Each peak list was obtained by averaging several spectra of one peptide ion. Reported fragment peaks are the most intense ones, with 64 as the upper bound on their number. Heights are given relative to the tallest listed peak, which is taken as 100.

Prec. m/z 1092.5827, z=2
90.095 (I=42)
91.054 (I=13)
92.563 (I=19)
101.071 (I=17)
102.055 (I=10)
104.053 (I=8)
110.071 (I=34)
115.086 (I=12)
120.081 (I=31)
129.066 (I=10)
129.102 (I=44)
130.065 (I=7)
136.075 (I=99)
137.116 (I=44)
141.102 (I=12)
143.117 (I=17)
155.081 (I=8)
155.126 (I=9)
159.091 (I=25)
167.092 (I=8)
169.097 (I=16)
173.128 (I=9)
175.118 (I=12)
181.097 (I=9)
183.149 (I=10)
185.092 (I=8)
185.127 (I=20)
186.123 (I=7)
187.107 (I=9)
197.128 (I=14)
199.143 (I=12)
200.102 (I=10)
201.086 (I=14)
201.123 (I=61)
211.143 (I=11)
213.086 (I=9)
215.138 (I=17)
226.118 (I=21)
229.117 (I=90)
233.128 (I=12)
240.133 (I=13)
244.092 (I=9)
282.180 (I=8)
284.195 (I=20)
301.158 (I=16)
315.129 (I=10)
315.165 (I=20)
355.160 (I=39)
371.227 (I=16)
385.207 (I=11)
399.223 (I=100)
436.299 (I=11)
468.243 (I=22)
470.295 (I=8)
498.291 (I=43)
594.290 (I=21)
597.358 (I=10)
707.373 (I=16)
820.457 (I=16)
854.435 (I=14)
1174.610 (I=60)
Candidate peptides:
1. DIAVVVAENVPAADILSECKK	good, 90%
Mods: none | Chemical formula: C95H162N24O32S | Calculated monoisotopic mass: 2183.1508 Da | Share of listed intensity explained: 45% | Bond coverage: 8 of 20 | Order not fixed by the main ion series: D1-I2, A3-V4, A7-V10, P11-D14, S17-K21
Matched peaks: 102.055: imm E; 129.102: y1-H2O; 201.123: a2; 229.117: b2; 240.133: internal PAA; 284.195: internal IAV; 315.129: internal AEN; 355.160: internal PAAD; 371.227: a4; 399.223: b4; 468.243: internal PAADI; 470.295: a5; 498.291: b5; 594.290: y5; 597.358: b6; 707.373: y6; 820.457: y7; 1174.610: y11

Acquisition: The sample derives from Escherichia coli. Method used for fragmentation: HCD.